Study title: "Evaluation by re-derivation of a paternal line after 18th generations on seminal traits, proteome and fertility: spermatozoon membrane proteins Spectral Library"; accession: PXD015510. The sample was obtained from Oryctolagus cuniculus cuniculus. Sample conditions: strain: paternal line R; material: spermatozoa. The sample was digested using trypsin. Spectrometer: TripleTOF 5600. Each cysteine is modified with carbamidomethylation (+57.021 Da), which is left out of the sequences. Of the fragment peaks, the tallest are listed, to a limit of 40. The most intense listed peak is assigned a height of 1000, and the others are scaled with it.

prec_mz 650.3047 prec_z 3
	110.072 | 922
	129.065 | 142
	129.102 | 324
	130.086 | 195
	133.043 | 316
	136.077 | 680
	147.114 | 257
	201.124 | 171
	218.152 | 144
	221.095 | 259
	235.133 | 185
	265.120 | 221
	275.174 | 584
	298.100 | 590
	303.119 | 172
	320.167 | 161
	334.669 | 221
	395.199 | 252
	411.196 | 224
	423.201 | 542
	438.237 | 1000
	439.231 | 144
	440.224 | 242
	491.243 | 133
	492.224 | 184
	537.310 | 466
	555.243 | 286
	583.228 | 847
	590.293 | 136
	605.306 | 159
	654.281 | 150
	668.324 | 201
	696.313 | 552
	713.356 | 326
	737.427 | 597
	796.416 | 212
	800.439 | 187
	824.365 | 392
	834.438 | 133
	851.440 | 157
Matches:
* DGIHCLQCNNSLVYGAK (near certain, 99%)
Mods: only the fixed ones; Error: -0.4 ppm; Matched intensity: 71%; Bond coverage: 10 of 16; Protein match: Zona pellucida binding protein (ZPBP, G1SK80)
Ions assigned:
y4	438.237
imm(H)	110.072
b5	583.228
imm(Y)	136.077
y7	737.427
internal HC	298.100
y3	275.174
b6	696.313
b4	423.201
y5	537.310
b7	824.365
y1-H2O	129.102
imm(C(cam))	133.043
internal YG	221.095
y1	147.114
a6	668.324
y1-NH3	130.086
y2-NH3	201.124
y2	218.152
internal GA	129.065
y8-NH3	834.438